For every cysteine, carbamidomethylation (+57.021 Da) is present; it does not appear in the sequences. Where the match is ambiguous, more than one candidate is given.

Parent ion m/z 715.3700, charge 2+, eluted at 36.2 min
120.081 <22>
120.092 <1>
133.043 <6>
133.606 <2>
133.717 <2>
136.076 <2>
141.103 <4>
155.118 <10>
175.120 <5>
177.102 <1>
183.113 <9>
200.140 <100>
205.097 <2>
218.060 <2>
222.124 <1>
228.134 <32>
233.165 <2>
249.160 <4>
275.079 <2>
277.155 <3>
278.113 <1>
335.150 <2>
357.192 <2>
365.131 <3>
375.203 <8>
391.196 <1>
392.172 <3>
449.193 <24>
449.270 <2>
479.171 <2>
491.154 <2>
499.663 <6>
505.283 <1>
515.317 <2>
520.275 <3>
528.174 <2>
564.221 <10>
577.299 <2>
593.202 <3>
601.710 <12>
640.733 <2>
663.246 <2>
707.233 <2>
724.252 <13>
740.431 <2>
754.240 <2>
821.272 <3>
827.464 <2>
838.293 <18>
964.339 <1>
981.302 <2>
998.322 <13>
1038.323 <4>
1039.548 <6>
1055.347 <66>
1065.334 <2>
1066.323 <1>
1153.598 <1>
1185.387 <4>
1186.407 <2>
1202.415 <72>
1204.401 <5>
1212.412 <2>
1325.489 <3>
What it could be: {"LYNPDSPQPISAK": 0.90}
Elemental formula: C64H100N16O21; Theoretical neutral mass: 1428.7249 Da; Mass error: +0.4 ppm; Explained intensity: 24%; Bond coverage: 5 of 12; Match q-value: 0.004; From protein: DNA, SC009 (AO090009000539, Q2UTY5); Residues whose order the peaks leave open: L1-Y2, P4-D5, P7-Q8, P9-K13
Interpreted peaks:
136.076	Imm-Y
200.140	y(2)-H2O
249.160	a(2)
277.155	b(2)
391.196	b(3)
515.317	y(5)
520.275	y(10)++
577.299	y(11)++
740.431	y(7)
827.464	y(8)
1039.548	y(10)
1153.598	y(11)

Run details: Species in the dataset: Lathyrus oleraceus and Aspergillus oryzae RIB40. The sample: material: aqueous extract of colonized pea; time: 7 days; medium: whole yellow pea (solid-state fermentation). Digestion of the proteins employed trypsin. Source instrument: Orbitrap Exploris 480.